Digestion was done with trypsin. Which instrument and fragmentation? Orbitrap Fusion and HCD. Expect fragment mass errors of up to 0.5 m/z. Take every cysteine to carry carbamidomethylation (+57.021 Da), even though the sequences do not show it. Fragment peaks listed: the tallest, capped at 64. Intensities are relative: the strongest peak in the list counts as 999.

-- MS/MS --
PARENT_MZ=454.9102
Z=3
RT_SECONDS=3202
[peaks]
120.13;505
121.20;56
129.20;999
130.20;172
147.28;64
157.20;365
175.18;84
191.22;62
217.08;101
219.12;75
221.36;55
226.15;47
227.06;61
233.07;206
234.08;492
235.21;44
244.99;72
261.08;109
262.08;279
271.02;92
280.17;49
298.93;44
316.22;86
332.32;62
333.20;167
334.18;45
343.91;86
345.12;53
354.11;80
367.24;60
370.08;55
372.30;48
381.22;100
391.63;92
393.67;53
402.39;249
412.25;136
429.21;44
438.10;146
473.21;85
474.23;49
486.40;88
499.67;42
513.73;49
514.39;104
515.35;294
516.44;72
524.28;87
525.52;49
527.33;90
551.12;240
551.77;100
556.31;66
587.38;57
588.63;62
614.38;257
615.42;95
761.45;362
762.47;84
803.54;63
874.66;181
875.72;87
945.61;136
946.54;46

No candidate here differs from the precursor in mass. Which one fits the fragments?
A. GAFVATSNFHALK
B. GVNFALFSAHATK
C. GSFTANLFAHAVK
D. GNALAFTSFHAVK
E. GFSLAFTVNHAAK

B fits best.

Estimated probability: 99%
Fragment assignments:
y1	147.28
y5	527.33
y6	614.38
y7	761.45
y7++	381.22
y8	874.66
y8++	438.10
y9	945.61
y9++	473.21
y9+++	316.22
b2	157.20
y7-H2O++	372.30
a2 or y1-H2O	129.20
Imm-F	120.13
y6 isotope	615.42
y7 isotope	762.47
y8 isotope	875.72
y9 isotope	946.54